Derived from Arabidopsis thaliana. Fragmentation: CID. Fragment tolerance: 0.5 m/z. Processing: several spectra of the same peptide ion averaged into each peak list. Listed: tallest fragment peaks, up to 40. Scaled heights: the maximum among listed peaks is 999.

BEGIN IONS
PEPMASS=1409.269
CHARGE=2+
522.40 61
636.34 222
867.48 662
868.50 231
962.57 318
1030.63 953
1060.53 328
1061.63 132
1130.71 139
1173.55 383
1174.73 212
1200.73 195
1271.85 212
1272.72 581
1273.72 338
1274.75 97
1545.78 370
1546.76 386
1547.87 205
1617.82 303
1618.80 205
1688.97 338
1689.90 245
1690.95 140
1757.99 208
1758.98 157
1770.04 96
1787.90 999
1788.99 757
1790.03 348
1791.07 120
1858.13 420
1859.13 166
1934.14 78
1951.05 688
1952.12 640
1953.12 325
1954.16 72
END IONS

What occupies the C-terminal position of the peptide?
Lysine [K].

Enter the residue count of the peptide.
A total of 20 residues.

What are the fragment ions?
522.40 = y2 +AK[+304.2054], 867.48 = y5 +FPT, 1030.63 = y6 +Y, 1200.73 = y8 +AV, 1271.85 = y9 +A, 1545.78 = y11 +C[+57.0215]N, 1757.99 = y13 +LV, 636.34 = b3 +[+304.2054]-TET, 1060.53 = b7, 1173.55 = b8 +L, 1272.72 = b9 +V, 1546.76 = b11 +C[+57.0215]N, 1617.82 = b12 +A, 1688.97 = b13 +A, 1787.90 = b14 +V, 1951.05 = b15 +Y, 1770.04 = b14-H2O, 1934.14 = b15-NH3, 868.50 = y5 isotope, 1061.63 = b7 isotope, 1174.73 = b8 isotope, 1273.72 = b9 isotope, 1547.87 = b11 isotope, 1618.80 = b12 isotope, 1689.90 = b13 isotope, 1758.98 = y13 isotope, 1788.99 = b14 isotope, 1952.12 = b15 isotope

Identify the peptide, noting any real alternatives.
[+304.2054]-TETPLDVLVC[+57.0215]NAAVYFPTAK[+304.2054]
Assignment confidence: firm

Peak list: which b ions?
b3, b7, b8, b9, b11, b12, b13, b14 and b15.

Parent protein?
Protochlorophyllide reductase B, chloroplastic (PORB, P21218), residues 163 to 182.

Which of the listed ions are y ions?
y2, y5, y6, y8, y9, y11 and y13.

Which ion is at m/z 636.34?
m/z: 636.34 | Ion: b3 | Description: the first 3 residues (TET), charge 1+